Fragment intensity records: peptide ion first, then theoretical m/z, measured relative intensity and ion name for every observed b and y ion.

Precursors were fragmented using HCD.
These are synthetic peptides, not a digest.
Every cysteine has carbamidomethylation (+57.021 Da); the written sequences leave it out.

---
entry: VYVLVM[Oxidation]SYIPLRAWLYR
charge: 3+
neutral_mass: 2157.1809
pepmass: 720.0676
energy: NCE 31
productMz: [1030.063, 948.532, 898.998, 842.456, 792.921, 761.429, 719.404, 708.383, 675.888, 637.346, 594.356, 537.814, 475.292, 362.207, 263.139, 175.119]
rel: [9, 54, 60, 67, 59, 48, 43, 3, 12, 4, 10, 22, 9, 36, 100, 23]
label: ["y(16) 2+", "y(15) 2+", "y(14) 2+", "y(13) 2+", "y(12) 2+", "b(13) 2+", "y(11) 2+", "y(5)", "y(10) 2+", "y(4)", "y(9) 2+", "y(8) 2+", "b(4)", "b(3)", "b(2)", "y(1)"]

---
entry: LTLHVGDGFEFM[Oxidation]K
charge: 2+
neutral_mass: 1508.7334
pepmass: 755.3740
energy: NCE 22
productMz: [1363.635, 1295.609, 1216.600, 1182.525, 1069.531, 1045.466, 946.398, 940.489, 889.376, 774.349, 736.399, 698.832, 682.321, 648.308, 621.372, 591.766, 570.259, 564.350, 465.282, 441.217, 294.148, 215.139, 147.113]
rel: [11, 4, 15, 17, 16, 51, 100, 9, 9, 35, 32, 17, 7, 77, 10, 86, 6, 76, 45, 18, 15, 6, 9]
label: ["b(12)", "y(11)", "b(11)", "y(10)", "b(10)", "y(9)", "y(8)", "b(9)", "y(7)", "y(6)", "b(7)", "y(12) 2+", "b(12) 2+", "y(11) 2+", "b(6)", "y(10) 2+", "y(4)", "b(5)", "b(4)", "y(3)", "y(2)", "b(2)", "y(1)"]

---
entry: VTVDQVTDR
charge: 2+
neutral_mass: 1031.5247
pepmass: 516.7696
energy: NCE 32
productMz: [933.464, 832.416, 733.348, 642.346, 618.321, 543.277, 490.262, 467.235, 416.712, 415.219, 391.194, 367.177, 309.664, 300.192, 290.146, 201.123, 175.119]
rel: [36, 91, 100, 1, 43, 2, 24, 2, 2, 3, 22, 1, 1, 1, 4, 43, 20]
label: ["y(8)", "y(7)", "y(6)", "b(6)", "y(5)", "b(5)", "y(4)", "y(8) 2+", "y(7) 2+", "b(4)", "y(3)", "y(6) 2+", "y(5) 2+", "b(3)", "y(2)", "b(2)", "y(1)"]

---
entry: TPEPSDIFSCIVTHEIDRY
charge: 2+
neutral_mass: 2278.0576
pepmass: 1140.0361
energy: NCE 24
productMz: [1652.810, 1539.726, 1392.658, 1346.630, 1247.561, 1089.512, 1049.499, 1040.986, 1032.511, 976.465, 933.442, 887.415, 832.395, 740.346, 695.336, 627.262, 338.182, 328.150]
rel: [6, 10, 5, 6, 5, 18, 15, 65, 16, 100, 19, 10, 10, 13, 6, 13, 11, 10]
label: ["y(13)", "y(12)", "y(11)", "b(12)", "b(11)", "y(18) 2+", "b(18) 2+", "y(17) 2+", "y(8)", "y(16) 2+", "y(7)", "b(8)", "y(6)", "b(7)", "y(5)", "b(6)", "y(2)", "b(3)"]

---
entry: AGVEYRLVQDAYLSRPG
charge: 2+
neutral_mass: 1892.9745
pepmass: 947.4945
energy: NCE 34
productMz: [1565.796, 1537.812, 1478.764, 1365.680, 1218.648, 1202.616, 1131.579, 1105.564, 1016.552, 1006.495, 911.976, 909.979, 888.494, 883.465, 878.437, 861.452, 833.931, 789.425, 769.410, 763.410, 692.373, 687.878, 676.341, 601.812, 566.293, 529.309, 520.240, 416.225, 357.177, 329.193, 228.134, 173.092]
rel: [4, 3, 8, 17, 29, 18, 84, 23, 4, 27, 3, 4, 9, 3, 13, 55, 3, 3, 76, 100, 5, 3, 16, 9, 14, 9, 4, 13, 11, 8, 14, 36]
label: ["b(14)", "y(13)", "b(13)", "b(12)", "y(11)", "b(11)", "b(10)", "y(10)", "b(9)", "y(9)", "y(16) 2+", "b(16) 2+", "b(8)", "y(15) 2+", "y(8)", "b(15) 2+", "y(14) 2+", "b(7)", "y(13) 2+", "y(7)", "y(6)", "y(12) 2+", "b(6)", "b(11) 2+", "b(10) 2+", "y(5)", "b(5)", "y(4)", "b(4)", "y(3)", "b(3)", "y(2)"]

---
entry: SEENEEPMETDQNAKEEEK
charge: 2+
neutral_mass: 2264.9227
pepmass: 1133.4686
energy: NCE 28
productMz: [1677.727, 1548.685, 1320.591, 1291.463, 1191.549, 1090.501, 1075.388, 1060.416, 1025.431, 975.474, 960.910, 903.889, 847.416, 839.367, 774.846, 733.373, 718.253, 662.336, 589.210, 534.241, 460.167, 405.198, 346.124, 276.155, 217.082, 147.113]
rel: [3, 100, 17, 10, 34, 17, 14, 5, 45, 35, 41, 14, 14, 22, 60, 12, 68, 15, 46, 26, 13, 15, 5, 20, 11, 3]
label: ["y(14)", "y(13)", "y(11)", "b(11)", "y(10)", "y(9)", "b(9)", "b(18) 2+", "y(17) 2+", "y(8)", "y(16) 2+", "y(15) 2+", "y(7)", "y(14) 2+", "y(13) 2+", "y(6)", "b(6)", "y(5)", "b(5)", "y(4)", "b(4)", "y(3)", "b(3)", "y(2)", "b(2)", "y(1)"]

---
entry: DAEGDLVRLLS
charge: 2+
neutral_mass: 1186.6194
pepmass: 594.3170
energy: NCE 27
productMz: [1082.584, 1001.563, 969.500, 872.520, 856.416, 815.499, 700.472, 700.315, 601.246, 587.388, 541.796, 536.803, 501.285, 488.319, 488.162, 485.254, 428.712, 373.135, 350.739, 332.218, 316.114, 219.134, 187.071, 106.050]
rel: [9, 31, 67, 100, 32, 26, 32, 7, 18, 52, 11, 1, 9, 55, 17, 38, 91, 10, 1, 3, 41, 19, 80, 12]
label: ["b(10)", "y(9)", "b(9)", "y(8)", "b(8)", "y(7)", "y(6)", "b(7)", "b(6)", "y(5)", "b(10) 2+", "y(10) 2+", "y(9) 2+", "y(4)", "b(5)", "b(9) 2+", "b(8) 2+", "b(4)", "y(6) 2+", "y(3)", "b(3)", "y(2)", "b(2)", "y(1)"]

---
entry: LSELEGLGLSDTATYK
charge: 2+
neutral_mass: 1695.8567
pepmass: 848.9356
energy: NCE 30
productMz: [1367.705, 1254.621, 1125.579, 1068.557, 955.473, 898.452, 799.420, 785.368, 742.398, 698.336, 629.314, 583.309, 572.293, 482.261, 443.250, 411.224, 330.166, 310.176, 201.123, 147.113]
rel: [12, 34, 60, 20, 100, 19, 4, 38, 3, 10, 15, 21, 7, 12, 13, 12, 53, 11, 20, 8]
label: ["y(13)", "y(12)", "y(11)", "y(10)", "y(9)", "y(8)", "b(8)", "y(7)", "b(7)", "y(6)", "b(6)", "y(5)", "b(5)", "y(4)", "b(4)", "y(3)", "b(3)", "y(2)", "b(2)", "y(1)"]

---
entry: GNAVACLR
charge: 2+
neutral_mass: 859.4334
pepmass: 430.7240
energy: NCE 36
productMz: [689.376, 618.339, 519.271, 448.234, 288.203, 243.109, 175.119, 172.072]
rel: [23, 35, 100, 15, 7, 21, 19, 56]
label: ["y(6)", "y(5)", "y(4)", "y(3)", "y(2)", "b(3)", "y(1)", "b(2)"]

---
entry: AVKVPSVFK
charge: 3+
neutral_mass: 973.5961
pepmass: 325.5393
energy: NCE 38
productMz: [676.403, 577.334, 480.282, 398.276, 393.250, 299.208, 294.181, 197.128, 171.113, 147.113]
rel: [5, 21, 17, 53, 12, 11, 100, 5, 13, 79]
label: ["y(6)", "y(5)", "y(4)", "b(4)", "y(3)", "b(3)", "y(2)", "y(3) 2+", "b(2)", "y(1)"]

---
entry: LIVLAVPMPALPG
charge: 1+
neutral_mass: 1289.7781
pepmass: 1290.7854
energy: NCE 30
productMz: [781.428, 682.359, 609.433, 510.365, 454.266, 439.328, 326.244, 286.176, 227.175, 173.092]
rel: [10, 32, 36, 100, 44, 31, 63, 9, 31, 30]
label: ["y(8)", "y(7)", "b(6)", "b(5)", "y(5)", "b(4)", "b(3)", "y(3)", "b(2)", "y(2)"]